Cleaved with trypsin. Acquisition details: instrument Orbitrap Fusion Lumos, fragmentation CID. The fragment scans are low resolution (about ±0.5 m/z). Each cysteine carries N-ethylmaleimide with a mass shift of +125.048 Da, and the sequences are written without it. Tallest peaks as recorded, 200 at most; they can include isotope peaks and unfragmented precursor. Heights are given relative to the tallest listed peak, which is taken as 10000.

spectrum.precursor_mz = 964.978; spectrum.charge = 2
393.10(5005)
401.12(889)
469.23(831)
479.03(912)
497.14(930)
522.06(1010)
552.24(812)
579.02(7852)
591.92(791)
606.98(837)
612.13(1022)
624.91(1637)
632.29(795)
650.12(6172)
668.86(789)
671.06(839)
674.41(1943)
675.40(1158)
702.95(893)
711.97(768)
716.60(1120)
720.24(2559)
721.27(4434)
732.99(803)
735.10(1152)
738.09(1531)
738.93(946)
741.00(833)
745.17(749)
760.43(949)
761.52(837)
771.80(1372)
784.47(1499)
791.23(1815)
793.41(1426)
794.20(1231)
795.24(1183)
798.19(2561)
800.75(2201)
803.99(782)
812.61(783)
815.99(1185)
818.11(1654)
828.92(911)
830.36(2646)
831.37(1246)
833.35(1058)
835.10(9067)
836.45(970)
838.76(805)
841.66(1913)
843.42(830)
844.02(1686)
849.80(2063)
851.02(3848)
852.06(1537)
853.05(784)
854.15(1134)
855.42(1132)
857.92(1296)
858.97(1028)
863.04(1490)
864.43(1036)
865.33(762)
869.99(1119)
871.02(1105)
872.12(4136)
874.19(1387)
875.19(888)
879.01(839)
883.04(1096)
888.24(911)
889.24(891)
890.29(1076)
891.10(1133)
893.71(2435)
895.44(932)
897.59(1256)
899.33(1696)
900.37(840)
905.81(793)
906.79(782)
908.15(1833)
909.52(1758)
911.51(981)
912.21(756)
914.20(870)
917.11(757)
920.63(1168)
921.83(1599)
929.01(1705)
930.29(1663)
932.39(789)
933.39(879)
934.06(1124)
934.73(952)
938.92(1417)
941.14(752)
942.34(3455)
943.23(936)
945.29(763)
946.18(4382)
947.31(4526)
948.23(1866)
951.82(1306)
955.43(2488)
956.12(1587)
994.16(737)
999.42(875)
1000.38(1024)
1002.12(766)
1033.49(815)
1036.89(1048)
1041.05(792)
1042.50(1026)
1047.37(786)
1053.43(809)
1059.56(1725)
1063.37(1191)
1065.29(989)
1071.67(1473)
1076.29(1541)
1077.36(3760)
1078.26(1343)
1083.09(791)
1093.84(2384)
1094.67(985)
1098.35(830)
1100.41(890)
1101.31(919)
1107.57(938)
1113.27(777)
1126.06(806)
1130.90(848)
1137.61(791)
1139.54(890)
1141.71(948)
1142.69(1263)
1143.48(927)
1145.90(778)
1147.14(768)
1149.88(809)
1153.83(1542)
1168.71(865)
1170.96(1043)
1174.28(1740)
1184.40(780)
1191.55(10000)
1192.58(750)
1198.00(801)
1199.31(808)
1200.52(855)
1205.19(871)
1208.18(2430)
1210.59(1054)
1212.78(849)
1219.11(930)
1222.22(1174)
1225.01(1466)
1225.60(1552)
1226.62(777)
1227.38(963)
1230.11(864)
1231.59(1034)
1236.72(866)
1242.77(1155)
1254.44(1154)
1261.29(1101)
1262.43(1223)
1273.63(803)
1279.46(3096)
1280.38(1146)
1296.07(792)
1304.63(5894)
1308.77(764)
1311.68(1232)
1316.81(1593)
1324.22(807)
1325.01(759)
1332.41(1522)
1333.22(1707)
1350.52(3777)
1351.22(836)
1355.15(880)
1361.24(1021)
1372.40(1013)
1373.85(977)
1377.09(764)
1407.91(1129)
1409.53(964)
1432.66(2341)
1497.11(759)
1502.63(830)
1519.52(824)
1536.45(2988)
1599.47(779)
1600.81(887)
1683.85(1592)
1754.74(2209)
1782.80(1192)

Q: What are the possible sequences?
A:
- SVFYQLNLENAAGEFAR (99%)

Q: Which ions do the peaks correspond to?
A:
mz,ion
393.10,y3
479.03,b4-18
497.14,b4
522.06,y4
579.02,y5
632.29,y6-18
650.12,y6
720.24,b6-18
721.27,y7
738.09,b6
738.93,b6+i
835.10,y8
872.12,y15(2+)
947.31,b8-18 or y9-17
956.12,precursor-18(2+)
1077.36,y10
1078.26,y10+i
1191.55,y11
1192.58,y11+i
1262.43,b11-17
1279.46,b11
1280.38,b11+i
1304.63,y12
1350.52,b12
1432.66,y13
1519.52,b14-17
1536.45,b14
1754.74,b16